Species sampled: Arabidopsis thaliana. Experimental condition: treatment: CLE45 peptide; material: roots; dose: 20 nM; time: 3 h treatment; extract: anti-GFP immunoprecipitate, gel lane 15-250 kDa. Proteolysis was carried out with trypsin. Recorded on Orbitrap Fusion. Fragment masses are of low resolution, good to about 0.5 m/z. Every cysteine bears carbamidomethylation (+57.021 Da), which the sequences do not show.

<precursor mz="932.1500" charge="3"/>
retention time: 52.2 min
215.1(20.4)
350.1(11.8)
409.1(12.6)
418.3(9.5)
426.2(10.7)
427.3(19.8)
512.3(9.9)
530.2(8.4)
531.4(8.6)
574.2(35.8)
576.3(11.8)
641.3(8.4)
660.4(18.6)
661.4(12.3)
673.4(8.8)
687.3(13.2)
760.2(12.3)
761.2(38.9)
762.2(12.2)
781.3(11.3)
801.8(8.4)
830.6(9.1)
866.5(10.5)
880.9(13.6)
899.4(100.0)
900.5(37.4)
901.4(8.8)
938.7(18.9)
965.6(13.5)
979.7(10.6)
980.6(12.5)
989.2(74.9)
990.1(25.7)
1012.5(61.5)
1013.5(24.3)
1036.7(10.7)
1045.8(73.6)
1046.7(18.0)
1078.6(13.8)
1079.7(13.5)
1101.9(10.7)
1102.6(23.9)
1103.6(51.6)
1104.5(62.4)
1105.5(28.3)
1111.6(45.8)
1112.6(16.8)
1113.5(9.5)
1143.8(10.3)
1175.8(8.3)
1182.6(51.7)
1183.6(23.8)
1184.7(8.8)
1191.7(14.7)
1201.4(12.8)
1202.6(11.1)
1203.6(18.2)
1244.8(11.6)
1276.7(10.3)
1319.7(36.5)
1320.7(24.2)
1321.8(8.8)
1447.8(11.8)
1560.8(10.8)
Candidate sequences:
  ELSDM(ox)LLTDTVLQHAVLPEAALGADR (near certain, 99%)
Theoretical neutral mass: 2793.4219 Da
Mass error: +2.3 ppm
Explained intensity: 60%
Observed mass: 2793.428 Da
Residues the ladder does not order: E1-L2, S3-D4, P18-E19, G23-R26
Matched peaks:
899.4 → y9
989.2 → y19^2+
1045.8 → y20^2+
1012.5 → y10
1182.6 → y12
1111.6 → y11
900.5 → y9 isotope
1319.7 → y13
574.2 → b5-H2O
1013.5 → y10 isotope
1320.7 → y13 isotope
1183.6 → y12 isotope
215.1 → a2
427.3 → b4-H2O
938.7 → y18^2+
660.4 → y13^2+
1112.6 → y11 isotope
880.9 → y17^2+
687.3 → b6-H2O
1447.8 → y14
781.3 → y15^2+
1560.8 → y15
1036.7 → y20-H2O^2+
1101.9 → y21^2+
1276.7 → y24^2+
418.3 → y4
830.6 → y16^2+
673.4 → y7
531.4 → y5
1175.8 → y22^2+